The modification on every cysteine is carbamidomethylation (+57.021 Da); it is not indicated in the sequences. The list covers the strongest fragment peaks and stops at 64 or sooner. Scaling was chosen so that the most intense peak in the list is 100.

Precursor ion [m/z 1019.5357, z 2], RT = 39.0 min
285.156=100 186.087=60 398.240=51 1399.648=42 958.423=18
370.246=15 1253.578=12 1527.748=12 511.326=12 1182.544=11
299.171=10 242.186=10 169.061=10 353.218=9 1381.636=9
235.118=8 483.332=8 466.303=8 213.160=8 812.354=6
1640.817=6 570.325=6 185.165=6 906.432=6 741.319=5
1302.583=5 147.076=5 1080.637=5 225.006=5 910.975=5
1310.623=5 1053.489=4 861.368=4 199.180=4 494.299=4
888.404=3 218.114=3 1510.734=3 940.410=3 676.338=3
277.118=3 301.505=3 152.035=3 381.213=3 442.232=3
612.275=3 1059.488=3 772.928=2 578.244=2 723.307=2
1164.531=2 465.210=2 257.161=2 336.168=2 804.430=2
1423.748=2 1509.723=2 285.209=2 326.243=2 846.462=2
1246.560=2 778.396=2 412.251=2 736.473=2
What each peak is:
- y1, 147.076
- y2, 218.114
- y7, 861.368
- y8, 958.423
- y9, 1059.488
- y12, 1302.583
- y13, 1399.648
- y14, 1527.748
- y15, 1640.817
- b2, 186.087
- b3, 285.156
- b4, 398.240
- b5, 511.326
- b7, 736.473
- b11, 1080.637
- b15²⁺, 772.928
- b16²⁺, 846.462
- b17²⁺, 910.975
- y8-H2O, 940.410
- y13-H2O, 1381.636
- y14-H2O, 1509.723
- y14-NH3, 1510.734
- b2-NH3, 169.061
- b4-NH3, 381.213
- b5-NH3, 494.299
- a3, 257.161
- a4, 370.246
- a5, 483.332
- internal VI-CO, 185.165
- internal VI, 213.160
- internal PH, 235.118
- internal IK, 242.186
- internal EF, 277.118
- internal VII, 326.243
- internal TPH, 336.168
- internal PGSVT, 442.232
- internal PHTE, 465.210
- internal PHTEF, 612.275
- internal PHTEFE, 741.319
Putative IDs: {"GQVIIKPGSVTPHTEFEAQ": "99%"}
Molecular formula: C91H144N24O29 | Monoisotopic mass: 2037.0531 Da | Matched intensity: 79% | Bonds covered: 13 of 18 | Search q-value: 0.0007 | Protein: Elongation factor Tu (tuf, A0ABY6ICY7) | Protein positions: 293-311 | Organism: Streptomyces peucetius | Precursor neutral mass: 2037.057 Da

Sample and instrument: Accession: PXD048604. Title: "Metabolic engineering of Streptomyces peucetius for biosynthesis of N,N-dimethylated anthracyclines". Biological source: Streptomyces peucetius subsp. caesius. Enzyme used for proteolysis: trypsin. Recorded with HCD fragmentation (instrument: Q Exactive HF).